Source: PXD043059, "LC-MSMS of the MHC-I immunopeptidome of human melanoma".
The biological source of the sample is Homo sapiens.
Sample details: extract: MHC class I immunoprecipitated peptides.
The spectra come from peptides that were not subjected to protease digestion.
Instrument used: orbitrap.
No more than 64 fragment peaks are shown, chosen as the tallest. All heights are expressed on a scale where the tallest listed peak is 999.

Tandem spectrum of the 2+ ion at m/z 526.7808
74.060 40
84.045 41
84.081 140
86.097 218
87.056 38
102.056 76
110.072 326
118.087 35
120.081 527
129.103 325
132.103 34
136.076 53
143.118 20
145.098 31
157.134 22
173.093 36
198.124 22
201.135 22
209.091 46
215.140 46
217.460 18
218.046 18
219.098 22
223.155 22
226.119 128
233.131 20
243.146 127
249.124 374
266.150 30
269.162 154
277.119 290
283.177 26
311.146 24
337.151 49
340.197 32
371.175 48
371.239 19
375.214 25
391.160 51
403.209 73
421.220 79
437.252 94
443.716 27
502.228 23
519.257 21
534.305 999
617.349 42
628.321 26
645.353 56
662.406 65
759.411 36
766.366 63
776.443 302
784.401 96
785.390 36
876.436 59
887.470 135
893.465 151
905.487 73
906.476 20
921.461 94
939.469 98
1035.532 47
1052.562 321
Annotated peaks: [(132.103, "y1+ +I"), (269.162, "y2+ +H"), (340.197, "y3+ +A"), (437.252, "y4+ +P"), (534.305, "y5+ +P"), (662.406, "y6+ +K"), (776.443, "y7+ +N"), (905.487, "y8+ +E"), (277.119, "b2+ +FE"), (391.160, "b3+ +N"), (519.257, "b4+ +K"), (784.401, "b7+ +PPA"), (921.461, "b8+ +H"), (759.411, "y7-NH3+"), (887.470, "y8-H2O+"), (502.228, "b4-NH3+"), (249.124, "a2+"), (893.465, "a8+"), (1052.562, "prec+"), (243.146, "int(NK)"), (266.150, "int(PPA)"), (403.209, "int(PPAH)"), (84.045, "imm. E-H2O"), (84.081, "imm. K-NH3"), (86.097, "imm. L/I"), (87.056, "imm. N"), (102.056, "imm. E"), (110.072, "imm. H"), (120.081, "imm. F")]
Proposed peptide: FENKPPAHI
Confidence: 0.99
PTMs: none; Calculated monoisotopic mass: 1051.5451 Da; Bond coverage: 8 of 8; Source protein: Tight junction protein 1 (TJP1, Q07157); Observed mass: 1051.547 Da